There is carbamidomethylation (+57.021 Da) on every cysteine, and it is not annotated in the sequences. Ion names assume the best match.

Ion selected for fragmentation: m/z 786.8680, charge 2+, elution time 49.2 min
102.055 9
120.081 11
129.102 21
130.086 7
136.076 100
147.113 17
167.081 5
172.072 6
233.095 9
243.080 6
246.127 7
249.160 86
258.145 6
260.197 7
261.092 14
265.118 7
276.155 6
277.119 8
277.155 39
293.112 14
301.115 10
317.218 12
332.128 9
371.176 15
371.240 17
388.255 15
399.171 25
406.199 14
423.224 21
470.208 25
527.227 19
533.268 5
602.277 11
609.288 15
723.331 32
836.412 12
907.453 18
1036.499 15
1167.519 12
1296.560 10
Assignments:
* 102.06 = immonium E
* 120.08 = immonium F
* 129.10 = y1-H2O
* 130.09 = y1-NH3
* 136.08 = immonium Y
* 147.11 = y1
* 172.07 = NG internal
* 233.10 = EM-CO internal
* 243.08 = EM-H2O internal
* 249.16 = a2
* 258.15 = y2-H2O
* 261.09 = EM internal
* 265.12 = YE-CO internal
* 276.16 = y2
* 277.12 = EF internal
* 277.16 = b2
* 293.11 = YE internal
* 301.12 = NGE internal
* 332.13 = MEA internal
* 406.20 = b3
* 423.22 = y3
* 609.29 = y5
* 723.33 = y6
* 836.41 = y7
* 907.45 = y8
* 1036.50 = y9
Interpretation: LYEMEAINGEFEK (secure)
Formula: C70H105N15O24S; Bond coverage: 10 of 12; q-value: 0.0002; From protein: proton-translocating NAD(P)(+) transhydrogenase (pntB, S5ZVB0); Protein positions: 573-585; Observed mass: 1571.721 Da

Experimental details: Sample conditions: organism: Treponema pedis; material: cell pellet. Proteolysis: trypsin. Note that the instrument was Q Exactive.